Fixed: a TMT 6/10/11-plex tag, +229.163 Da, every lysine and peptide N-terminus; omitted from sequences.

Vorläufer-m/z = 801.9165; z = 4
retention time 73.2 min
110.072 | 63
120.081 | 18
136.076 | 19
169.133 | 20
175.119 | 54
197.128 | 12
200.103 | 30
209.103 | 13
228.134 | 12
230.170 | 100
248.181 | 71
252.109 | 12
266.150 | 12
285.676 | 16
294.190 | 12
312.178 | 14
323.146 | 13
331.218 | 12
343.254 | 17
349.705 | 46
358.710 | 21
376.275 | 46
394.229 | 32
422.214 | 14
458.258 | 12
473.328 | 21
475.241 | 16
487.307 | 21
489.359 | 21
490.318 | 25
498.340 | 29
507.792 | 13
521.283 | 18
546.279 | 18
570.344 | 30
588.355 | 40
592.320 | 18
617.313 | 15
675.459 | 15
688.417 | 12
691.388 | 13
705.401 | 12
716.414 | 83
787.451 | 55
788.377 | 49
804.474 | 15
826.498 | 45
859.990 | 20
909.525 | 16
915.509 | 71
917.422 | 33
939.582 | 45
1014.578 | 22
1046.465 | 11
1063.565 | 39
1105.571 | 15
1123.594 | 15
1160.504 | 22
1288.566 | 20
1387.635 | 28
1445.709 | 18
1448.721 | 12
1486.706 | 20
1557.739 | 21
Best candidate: LSGTQAQVLGLVNHAVVQNEEGNAAYHR [0.99]
Formula: C135[13C]4H223N42[15N]O44; Bond coverage: 20 of 27; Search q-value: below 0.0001; Protein match: Enoyl-CoA hydratase domain containing 2 (ECHDC2, A0A9L0TC76); Location: 231-258; Protein's organism: Equus caballus
Labelled peaks:
110.07,H immonium
136.08,Y immonium
175.12,y1
200.10,internal QA
209.10,internal HA
228.13,internal QV
230.17,intact tag
252.11,internal NH
312.18,y2
323.15,internal NHA
343.25,b1
422.21,internal VNHA
475.24,y3
487.31,b3
546.28,y4
570.34,b4-H2O
588.36,b4
617.31,y5
688.42,a5
716.41,b5
787.45,b6
788.38,y7
859.99,b15^2
909.53,b16^2
915.51,b7
917.42,y8
1014.58,b8
1046.47,y9
1160.50,y10
1288.57,y11
1387.64,y12
1486.71,y13
1557.74,y14

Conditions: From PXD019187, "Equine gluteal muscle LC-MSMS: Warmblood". Taxonomy: Equus caballus. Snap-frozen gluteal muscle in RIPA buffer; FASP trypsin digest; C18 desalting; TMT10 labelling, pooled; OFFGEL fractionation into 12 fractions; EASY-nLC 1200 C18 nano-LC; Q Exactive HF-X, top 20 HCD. Sample details: strain: Warmblood; material: gluteus medius muscle; mixed groups: myofibrillar myopathy and control horses in one TMT10 set; extract: RIPA buffer protein extract, tryptic peptides. Cleaved with trypsin.